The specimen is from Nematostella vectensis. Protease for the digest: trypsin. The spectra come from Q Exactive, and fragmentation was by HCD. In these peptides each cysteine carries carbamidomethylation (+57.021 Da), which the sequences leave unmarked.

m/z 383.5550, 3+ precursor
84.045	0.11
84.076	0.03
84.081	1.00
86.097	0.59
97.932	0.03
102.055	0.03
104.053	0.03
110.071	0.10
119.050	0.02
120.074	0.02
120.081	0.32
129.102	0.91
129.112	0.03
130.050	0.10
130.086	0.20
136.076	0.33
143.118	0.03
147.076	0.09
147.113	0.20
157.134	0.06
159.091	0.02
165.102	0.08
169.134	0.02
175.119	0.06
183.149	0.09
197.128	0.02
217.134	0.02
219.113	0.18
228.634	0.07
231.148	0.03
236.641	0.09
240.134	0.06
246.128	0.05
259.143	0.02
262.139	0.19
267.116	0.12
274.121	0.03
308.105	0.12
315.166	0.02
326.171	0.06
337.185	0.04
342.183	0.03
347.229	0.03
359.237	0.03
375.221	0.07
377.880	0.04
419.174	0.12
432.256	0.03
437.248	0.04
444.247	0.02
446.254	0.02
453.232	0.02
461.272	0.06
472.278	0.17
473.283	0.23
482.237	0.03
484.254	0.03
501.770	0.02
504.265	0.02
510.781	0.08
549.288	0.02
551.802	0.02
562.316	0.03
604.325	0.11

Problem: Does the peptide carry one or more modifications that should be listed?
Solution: No modification to report.

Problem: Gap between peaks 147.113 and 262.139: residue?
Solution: Gap of 115.026 observed, consistent with residue mass 115.027 for aspartate (D).

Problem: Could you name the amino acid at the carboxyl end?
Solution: Lysine (K)

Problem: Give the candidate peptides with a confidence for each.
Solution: KFCIKPIDK [very high, 99%]

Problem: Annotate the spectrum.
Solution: y_1 +K = 147.113 | y_2 +D = 262.139 | y_3 +I = 375.221 | y_4 +P = 472.278 | y_4^2+ = 236.641 | y_7^2+ +CIK = 437.248 | y_8^2+ +F = 510.781 | b_4 = 549.288 | b_8^2+ = 501.770 | y_1-H2O = 129.102 | y_1-NH3 = 130.086 | b_2-NH3 = 259.143 | b_3-NH3 = 419.174 | p-NH3^3+ = 377.880 | int. PID = 326.171 | K-NH3 immonium = 84.081 | L/I immonium = 86.097 | F immonium = 120.081

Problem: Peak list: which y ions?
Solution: y1, y2, y3, y4, y7 and y8.